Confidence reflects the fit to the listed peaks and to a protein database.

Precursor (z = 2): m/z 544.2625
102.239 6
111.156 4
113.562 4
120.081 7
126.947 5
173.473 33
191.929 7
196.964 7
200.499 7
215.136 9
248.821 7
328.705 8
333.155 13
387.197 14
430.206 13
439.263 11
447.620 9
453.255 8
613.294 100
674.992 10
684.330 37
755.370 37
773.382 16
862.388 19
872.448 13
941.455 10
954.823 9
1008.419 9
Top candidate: FGQAAPEPDR (good)
Modifications: none
Elemental formula: C47H70N14O16
Explained intensity: 48%
Bonds covered: 4 of 9
Protein match: Eukaryotic translation initiation factor 3 subunit C (tif303, B6K8A3)
Residues: 648-657
Organism: Schizosaccharomyces japonicus
Order taken from the database: F1-Q3, P6-E7, P8-R10
Peak labels:
- 120.081: immonium F
- 333.155: b3
- 387.197: y3
- 613.294: y5
- 684.330: y6
- 755.370: y7

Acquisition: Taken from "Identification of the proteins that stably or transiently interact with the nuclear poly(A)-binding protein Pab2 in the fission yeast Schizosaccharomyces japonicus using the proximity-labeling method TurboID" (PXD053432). The specimen is from Schizosaccharomyces japonicus. Conditions of this sample: material: vegetative cells; genotype: parental strain (untagged); treatment: no bait (parental control); extract: streptavidin enrichment of biotinylated proteins. Protease used: trypsin. Fragmentation was carried out by HCD, with Orbitrap Fusion as the instrument.